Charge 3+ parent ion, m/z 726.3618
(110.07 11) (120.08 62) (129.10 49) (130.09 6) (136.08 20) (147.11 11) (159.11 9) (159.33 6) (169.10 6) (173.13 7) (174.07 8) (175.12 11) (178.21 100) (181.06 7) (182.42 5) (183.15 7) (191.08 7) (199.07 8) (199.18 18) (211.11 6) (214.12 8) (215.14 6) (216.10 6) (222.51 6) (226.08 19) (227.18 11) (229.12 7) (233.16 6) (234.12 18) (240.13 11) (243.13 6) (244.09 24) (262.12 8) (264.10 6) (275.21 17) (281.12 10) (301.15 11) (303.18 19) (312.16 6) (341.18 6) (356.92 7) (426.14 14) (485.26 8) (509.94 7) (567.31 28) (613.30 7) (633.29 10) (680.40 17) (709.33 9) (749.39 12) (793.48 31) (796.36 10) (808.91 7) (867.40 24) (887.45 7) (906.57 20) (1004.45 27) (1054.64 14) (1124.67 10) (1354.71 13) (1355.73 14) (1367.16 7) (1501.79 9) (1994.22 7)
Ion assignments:
| m/z | ion |
|---|---|
| 147.11 | y1 |
| 275.21 | y2 |
| 567.31 | y4 |
| 680.40 | y5 |
| 793.48 | y6 |
| 906.57 | y7 |
| 1124.67 | y9 |
| 1501.79 | y12 |
| 244.09 | b2 |
| 129.10 | y1-H2O |
| 130.09 | y1-NH3 |
| 226.08 | b2-H2O |
| 216.10 | a2 |
| 301.15 | internal-SVN |
| 120.08 | imm. F |
| 136.08 | imm. Y |
Proposed peptides:
1. ENMSVNFDDAFILIYEKK with an M+1 precursor - 0.85
Chemical formula: C99H150N22O31S; Calculated mass: 2175.0558 Da; Bonds covered: 9 of 17; Neutral mass: 2176.064 Da (M+1 peak); Residues whose order the peaks leave open: E1-N2, M3-N6, F7-D9, A10-F11, Y15-E16

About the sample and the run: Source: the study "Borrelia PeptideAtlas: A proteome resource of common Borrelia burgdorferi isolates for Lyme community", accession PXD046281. Species: Borreliella burgdorferi. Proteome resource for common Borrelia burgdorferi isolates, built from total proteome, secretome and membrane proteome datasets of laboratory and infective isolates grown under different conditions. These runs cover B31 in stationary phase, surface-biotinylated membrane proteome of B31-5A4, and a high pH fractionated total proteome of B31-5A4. Conditions of this sample: run type: fraction series; strain: B31-5A4; extract: total proteome, high pH reversed-phase fractionation; fraction: fraction 5.